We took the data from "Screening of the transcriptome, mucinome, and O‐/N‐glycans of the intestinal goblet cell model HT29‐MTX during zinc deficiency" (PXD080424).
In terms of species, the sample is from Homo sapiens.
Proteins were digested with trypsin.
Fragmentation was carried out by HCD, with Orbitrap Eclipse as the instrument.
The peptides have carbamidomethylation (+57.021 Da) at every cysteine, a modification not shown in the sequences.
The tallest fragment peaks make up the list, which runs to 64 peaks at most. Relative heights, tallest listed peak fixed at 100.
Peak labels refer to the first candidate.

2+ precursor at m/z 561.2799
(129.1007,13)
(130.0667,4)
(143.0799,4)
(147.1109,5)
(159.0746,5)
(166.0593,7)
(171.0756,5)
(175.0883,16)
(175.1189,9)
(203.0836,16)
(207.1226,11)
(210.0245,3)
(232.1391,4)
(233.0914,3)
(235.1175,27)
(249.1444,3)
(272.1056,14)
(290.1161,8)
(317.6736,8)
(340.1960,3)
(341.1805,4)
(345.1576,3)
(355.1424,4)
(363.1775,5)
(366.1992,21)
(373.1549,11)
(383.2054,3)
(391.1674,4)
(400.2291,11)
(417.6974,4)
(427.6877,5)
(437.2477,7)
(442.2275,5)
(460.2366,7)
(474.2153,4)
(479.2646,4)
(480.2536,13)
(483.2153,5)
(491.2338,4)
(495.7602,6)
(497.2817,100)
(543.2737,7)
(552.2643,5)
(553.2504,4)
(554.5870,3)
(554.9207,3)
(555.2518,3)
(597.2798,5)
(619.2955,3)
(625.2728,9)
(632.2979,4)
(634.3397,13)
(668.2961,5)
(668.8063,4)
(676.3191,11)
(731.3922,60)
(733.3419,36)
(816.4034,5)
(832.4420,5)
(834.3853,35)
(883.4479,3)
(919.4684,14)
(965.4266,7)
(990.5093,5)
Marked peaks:
y5	497.2817
y7	731.3922
int. PH	235.1175
y7 2+	366.1992
b2	203.0836
a2	175.0883
y9	919.4684
b3-H2O	272.1056
y6	634.3397
y5-NH3	480.2536
b4-H2O	373.1549
int. PH-CO	207.1226
y4	400.2291
y1	175.1189
b6	625.2728
y6 2+	317.6736
b3	290.1161
y9 2+	460.2366
y10 2+	495.7602
int. AS	159.0746
y8	832.4420
y10	990.5093
a6	597.2798
b4	391.1674
b10 2+	474.2153
y5 2+	249.1444
y4-NH3	383.2054
Proposed sequence: MASTPHPPGAR
Conf.: high
Elemental formula: C47H76N16O14S; Calculated monoisotopic mass: 1120.5448 Da; Share of listed intensity explained: 63%; Bond coverage: 8 of 10; Residues the ladder does not order: P8-A10